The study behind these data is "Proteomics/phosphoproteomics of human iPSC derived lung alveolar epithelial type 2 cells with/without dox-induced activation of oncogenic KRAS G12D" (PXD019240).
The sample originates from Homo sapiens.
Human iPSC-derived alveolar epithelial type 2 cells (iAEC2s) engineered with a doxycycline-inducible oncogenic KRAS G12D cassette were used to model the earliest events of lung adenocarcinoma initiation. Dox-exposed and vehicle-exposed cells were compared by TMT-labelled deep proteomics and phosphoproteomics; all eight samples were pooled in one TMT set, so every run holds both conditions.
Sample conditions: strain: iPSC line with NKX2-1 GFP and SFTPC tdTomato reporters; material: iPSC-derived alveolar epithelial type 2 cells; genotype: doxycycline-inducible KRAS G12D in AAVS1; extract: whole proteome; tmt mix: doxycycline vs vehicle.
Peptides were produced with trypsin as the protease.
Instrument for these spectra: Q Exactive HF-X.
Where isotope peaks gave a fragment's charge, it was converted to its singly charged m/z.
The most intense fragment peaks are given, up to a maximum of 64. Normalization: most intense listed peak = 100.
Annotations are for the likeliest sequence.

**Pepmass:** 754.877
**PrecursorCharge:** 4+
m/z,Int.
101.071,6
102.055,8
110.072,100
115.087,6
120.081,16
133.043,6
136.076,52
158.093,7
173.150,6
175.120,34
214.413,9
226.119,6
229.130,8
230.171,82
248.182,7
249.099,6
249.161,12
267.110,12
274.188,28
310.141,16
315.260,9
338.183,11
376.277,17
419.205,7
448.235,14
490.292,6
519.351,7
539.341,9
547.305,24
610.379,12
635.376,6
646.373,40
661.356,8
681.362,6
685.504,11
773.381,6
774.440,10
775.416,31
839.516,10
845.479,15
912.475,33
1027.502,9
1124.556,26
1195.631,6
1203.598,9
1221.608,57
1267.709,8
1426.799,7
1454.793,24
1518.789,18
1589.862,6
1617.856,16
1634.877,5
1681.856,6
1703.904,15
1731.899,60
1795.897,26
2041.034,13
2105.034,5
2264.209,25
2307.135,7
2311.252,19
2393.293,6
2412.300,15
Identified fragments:
  102.055 imm(E)
  110.072 imm(H)
  120.081 imm(F)
  133.043 imm(C(cam))
  136.076 imm(Y)
  158.093 y1-17
  175.120 y1
  229.130 y2-17
  230.171 cleaved tag
  249.099 internal HE-18
  267.110 internal HE
  310.141 internal PPD
  315.260 a1
  448.235 y4
  490.292 b2
  547.305 y5
  635.376 internal K(+229.16)YN
  646.373 y6
  681.362 internal C(+57.02)YK(+229.16)
  774.440 b5-64
  775.416 y7
  912.475 y8
  1027.502 y9
  1124.556 y10
  1203.598 y11-18
  1221.608 y11
  1454.793 b8-64
  1518.789 b8
  1617.856 b9-64
  1681.856 b9
  1731.899 b10-64
  1795.897 b10
  2041.034 b13-64
  2105.034 b13
  2307.135 b15-64
Putative IDs: {"(+229.16)-LM(+15.99)FSNC(+57.02)YK(+229.16)YNPPDHEVVAMAR": 0.99}
Modifications: a TMT 6/10/11-plex tag on the N-terminus, oxidation on M2, carbamidomethylation on C6 and a TMT 6/10/11-plex tag on K8
Explained intensity: 73%
Precursor neutral mass: 3015.479 Da
Residues the ladder does not order: L1-M2, F3-K8, A18-A20